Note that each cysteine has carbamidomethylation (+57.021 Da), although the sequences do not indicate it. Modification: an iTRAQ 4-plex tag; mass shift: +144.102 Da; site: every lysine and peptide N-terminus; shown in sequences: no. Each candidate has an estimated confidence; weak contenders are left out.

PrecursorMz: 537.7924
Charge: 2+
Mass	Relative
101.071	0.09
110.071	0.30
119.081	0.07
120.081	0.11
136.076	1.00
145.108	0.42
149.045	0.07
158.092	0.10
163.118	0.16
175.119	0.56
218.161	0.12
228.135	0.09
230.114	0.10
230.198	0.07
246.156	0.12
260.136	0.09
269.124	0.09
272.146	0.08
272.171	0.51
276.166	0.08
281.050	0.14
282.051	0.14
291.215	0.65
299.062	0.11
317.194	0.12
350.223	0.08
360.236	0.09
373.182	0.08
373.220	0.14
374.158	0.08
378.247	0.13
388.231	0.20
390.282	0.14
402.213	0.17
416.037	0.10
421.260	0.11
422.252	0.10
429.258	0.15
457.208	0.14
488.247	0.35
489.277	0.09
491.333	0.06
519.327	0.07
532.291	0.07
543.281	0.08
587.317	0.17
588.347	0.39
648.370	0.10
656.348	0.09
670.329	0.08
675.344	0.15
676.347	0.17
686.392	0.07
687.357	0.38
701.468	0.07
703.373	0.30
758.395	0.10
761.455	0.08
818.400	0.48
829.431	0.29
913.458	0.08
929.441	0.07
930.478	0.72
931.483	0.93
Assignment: TAAPGNPFR
Confidence: 0.98
Formula: C45[13C]3H75N14[15N]O13
Mass error: -3.5 ppm
Bond coverage: 5 of 8
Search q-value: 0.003
Source protein: Synaptojanin-1 (Synj1, Q8CHC4)
Location: 1416-1424
Observed mass: 1073.570 Da
Peak annotations:
* 175.119 = y1 +R
* 687.357 = y6
* 758.395 = y7 +A
* 829.431 = y8 +A
* 246.156 = b1 +T
* 317.194 = b2 +A
* 388.231 = b3 +A
* 656.348 = b6 +PGN
* 158.092 = y1-17
* 402.213 = y3-17
* 670.329 = y6-17
* 218.161 = a1
* 360.236 = a3
* 269.124 = int PGN
* 120.081 = immonium F
* 145.108 = tag ion

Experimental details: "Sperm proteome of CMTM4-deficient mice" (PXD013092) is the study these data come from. Organism: Mus musculus. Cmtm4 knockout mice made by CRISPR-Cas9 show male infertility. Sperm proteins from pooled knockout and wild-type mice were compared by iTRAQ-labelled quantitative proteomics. Sample details: material: sperm; itraq mix: Cmtm4 knockout and wild type. Digestion of the proteins employed trypsin. The spectra were recorded on Q Exactive.